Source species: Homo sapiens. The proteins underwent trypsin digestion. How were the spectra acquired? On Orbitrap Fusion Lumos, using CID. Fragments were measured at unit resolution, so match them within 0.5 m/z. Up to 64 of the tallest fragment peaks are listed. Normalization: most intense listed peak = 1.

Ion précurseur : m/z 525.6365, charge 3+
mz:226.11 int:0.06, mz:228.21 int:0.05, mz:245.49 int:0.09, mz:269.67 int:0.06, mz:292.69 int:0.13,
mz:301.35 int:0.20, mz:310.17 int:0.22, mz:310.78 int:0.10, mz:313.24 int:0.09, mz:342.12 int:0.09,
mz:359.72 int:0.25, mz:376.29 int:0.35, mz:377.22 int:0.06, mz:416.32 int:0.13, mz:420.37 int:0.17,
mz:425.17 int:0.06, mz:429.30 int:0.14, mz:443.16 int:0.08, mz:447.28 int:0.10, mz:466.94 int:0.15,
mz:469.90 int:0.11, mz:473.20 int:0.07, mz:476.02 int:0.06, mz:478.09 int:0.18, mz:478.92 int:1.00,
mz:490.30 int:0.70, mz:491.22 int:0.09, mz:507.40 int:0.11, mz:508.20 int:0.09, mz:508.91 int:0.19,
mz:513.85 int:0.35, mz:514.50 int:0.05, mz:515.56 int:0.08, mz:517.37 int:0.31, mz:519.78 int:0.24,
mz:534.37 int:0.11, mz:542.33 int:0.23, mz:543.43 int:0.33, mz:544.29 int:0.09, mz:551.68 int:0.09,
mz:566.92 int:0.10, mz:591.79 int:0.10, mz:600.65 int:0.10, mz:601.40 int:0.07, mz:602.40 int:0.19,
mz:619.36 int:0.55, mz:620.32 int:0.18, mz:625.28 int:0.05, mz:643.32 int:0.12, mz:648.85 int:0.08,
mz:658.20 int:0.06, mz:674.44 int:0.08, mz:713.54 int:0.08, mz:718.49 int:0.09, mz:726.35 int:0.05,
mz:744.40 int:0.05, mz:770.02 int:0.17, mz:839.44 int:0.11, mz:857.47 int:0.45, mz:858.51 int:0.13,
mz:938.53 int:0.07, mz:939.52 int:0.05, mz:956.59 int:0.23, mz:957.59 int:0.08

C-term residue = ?
K = lysine.

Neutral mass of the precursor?
1573.888 Da, obtained as 3 × (m/z − 1.00728).

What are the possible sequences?
1. AGVNTVTTLVENK[TMT6plex]: 0.99

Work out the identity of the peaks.
y1 +K[TMT6plex] = 376.29, y2 +N = 490.30, y3 +E = 619.36, y3^2 = 310.17, y4 +V = 718.49, y4^2 = 359.72, y5^2 +L = 416.32, y6^2 +T = 466.94, y7^2 +T = 517.37, y8^2 +V = 566.92, y10^2 +NT = 674.44, b3 +AGV = 228.21, b4 +N = 342.12, b5 +T = 443.16, b6 +V = 542.33, b7 +T = 643.32, b8 +T = 744.40, b9 +L = 857.47, b9^2 = 429.30, b10 +V = 956.59, b10^2 = 478.92, b11^2 +E = 543.43, b12^2 +N = 600.65, y2-17 = 473.20, b5-18 = 425.17, b7-18 = 625.28, b7-18^2 = 313.24, b8-18 = 726.35, b9-18 = 839.44, b9-18^2 = 420.37, b10-18 = 938.53, b10-18^2 = 469.90, b11-18^2 = 534.37, precursor-18^3 = 519.78, y1+i = 377.22, y2+i = 491.22, y3+i = 620.32, b9+i = 858.51, b10+i = 957.59

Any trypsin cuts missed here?
None were missed.

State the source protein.
Large ribosomal subunit protein eL8 (RPL7A, P62424), residues 138 to 150.

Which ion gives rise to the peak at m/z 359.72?
The ion at m/z 359.72 is y4^2, corresponding to the last 4 residues (VENK), charge 2+.